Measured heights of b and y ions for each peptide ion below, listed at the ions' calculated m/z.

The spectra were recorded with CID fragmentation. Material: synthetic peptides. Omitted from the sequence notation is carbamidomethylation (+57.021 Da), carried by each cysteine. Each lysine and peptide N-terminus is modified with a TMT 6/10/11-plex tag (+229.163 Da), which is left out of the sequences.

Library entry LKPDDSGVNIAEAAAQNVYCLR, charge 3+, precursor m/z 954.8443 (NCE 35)
288.203 2 y_2
343.254 12 b_1
448.234 19 y_3
456.800 40 b_4^2+
514.313 65 b_5^2+
547.774 2 y_9^2+
557.829 6 b_6^2+
586.340 17 b_7^2+
611.297 50 y_4
635.874 21 b_8^2+
647.814 2 y_11^2+
683.333 4 y_12^2+
700.512 19 b_2
710.365 25 y_5
739.875 8 y_13^2+
784.956 88 b_11^2+
796.896 8 y_14^2+
797.565 8 b_3
824.408 58 y_6
846.430 6 y_15^2+
874.941 15 y_16^2+
912.592 38 b_4
918.457 25 y_17^2+
920.514 100 b_14^2+
975.971 4 y_18^2+
1020.062 27 b_16^2+
1023.504 83 y_8
1027.619 17 b_5
1033.484 4 y_19^2+
1077.084 17 b_17^2+
1082.010 6 y_20^2+
1094.541 69 y_9
1114.651 8 b_6
1126.618 71 b_18^2+
1165.578 52 y_10
1171.672 6 b_7
1208.150 4 b_19^2+
1260.639 4 y_21^2+
1270.741 12 b_8
1288.165 27 b_20^2+
1294.621 42 y_11
1365.658 46 y_12
1384.784 6 b_9
1478.742 8 y_13
1497.868 6 b_10
1568.905 4 b_11
1592.785 8 y_14
1697.947 2 b_12
1835.907 12 y_17
1911.059 2 b_15
1950.934 4 y_18

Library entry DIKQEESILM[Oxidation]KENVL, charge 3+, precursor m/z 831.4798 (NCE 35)
345.213 12 y_3
458.281 6 b_2
472.302 12 b_4^2+
536.824 24 b_5^2+
601.345 53 b_6^2+
644.861 65 b_7^2+
701.403 100 b_8^2+
757.945 59 b_9^2+
775.421 6 y_11^2+
978.549 24 y_6
1010.092 12 b_11^2+
1074.613 24 b_12^2+
1091.633 24 y_7
1131.635 12 b_13^2+
1291.749 6 y_9

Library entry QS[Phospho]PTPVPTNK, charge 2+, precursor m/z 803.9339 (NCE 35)
358.229 8 b_1
376.276 9 y_1
442.774 1 y_6^2+
490.319 4 y_2
525.227 12 b_2
541.824 4 y_8^2+
591.366 2 y_3
625.323 7 y_9^2+
688.419 52 y_4
723.328 10 b_4
787.488 11 y_5
820.380 1 b_5
884.540 30 y_6
919.449 22 b_6
985.588 1 y_7
1016.502 2 b_7
1082.641 100 y_8
1117.549 1 b_8
1231.592 6 b_9
1249.639 3 y_9

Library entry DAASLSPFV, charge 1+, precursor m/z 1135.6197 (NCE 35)
345.197 4 b_1
416.234 12 b_2
449.239 2 y_4
487.271 13 b_3
574.303 16 b_4
687.387 25 b_5
720.393 5 y_7
774.419 70 b_6
791.430 7 y_8
871.472 6 b_7
1018.541 100 b_8

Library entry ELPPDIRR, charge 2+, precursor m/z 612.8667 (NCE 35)
175.119 11 y_1
331.220 6 y_2
359.213 27 b_1
377.222 2 y_6^2+
433.764 5 y_7^2+
444.304 76 y_3
472.297 38 b_2
525.811 34 b_7^2+
559.331 2 y_4
569.350 8 b_3
656.384 1 y_5
753.437 20 y_6
781.429 100 b_5
866.521 10 y_7
894.513 4 b_6
1050.615 61 b_7

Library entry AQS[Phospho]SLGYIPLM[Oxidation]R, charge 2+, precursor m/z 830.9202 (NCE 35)
301.207 8 b_1
322.154 2 y_2
429.266 13 b_2
433.234 7 y_7^2+
435.238 1 y_3
489.776 7 y_8^2+
532.291 82 y_4
533.292 20 y_9^2+
596.264 3 b_3
616.791 2 y_10^2+
645.375 22 y_5
683.296 5 b_4
796.380 20 b_5
808.439 23 y_6
853.402 7 b_6
865.460 25 y_7
978.544 8 y_8
1016.465 23 b_7
1065.576 44 y_9
1129.549 100 b_8
1232.574 4 y_10
1339.686 5 b_10
1486.721 6 b_11

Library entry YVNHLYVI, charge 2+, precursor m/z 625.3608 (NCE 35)
231.170 1 y_2
372.206 11 b_4^2+
394.234 1 y_3
429.248 29 y_7^2+
510.279 74 b_6^2+
559.813 100 b_7^2+
606.345 4 b_3
743.404 5 b_4
856.488 8 b_5
857.488 3 y_7
1019.551 2 b_6

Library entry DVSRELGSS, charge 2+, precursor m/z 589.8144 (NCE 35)
193.082 2 y_2
344.203 37 b_4^2+
345.197 78 b_1
408.724 51 b_5^2+
417.719 5 y_8^2+
444.266 20 b_2
465.266 22 b_6^2+
492.230 2 y_5
493.777 34 b_7^2+
531.298 27 b_3
537.293 90 b_8^2+
648.331 7 y_6
687.399 7 b_4
735.363 24 y_7
816.441 10 b_5
834.432 100 y_8
929.525 5 b_6
986.547 5 b_7

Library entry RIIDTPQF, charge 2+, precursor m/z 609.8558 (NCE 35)
294.145 7 y_2
364.237 53 b_4^2+
386.271 6 b_1
391.198 25 y_3
414.761 15 b_5^2+
463.287 9 b_6^2+
492.245 48 y_4
499.355 6 b_2
527.316 75 b_7^2+
612.439 2 b_3
727.466 100 b_4
828.514 25 b_5
1053.625 5 b_7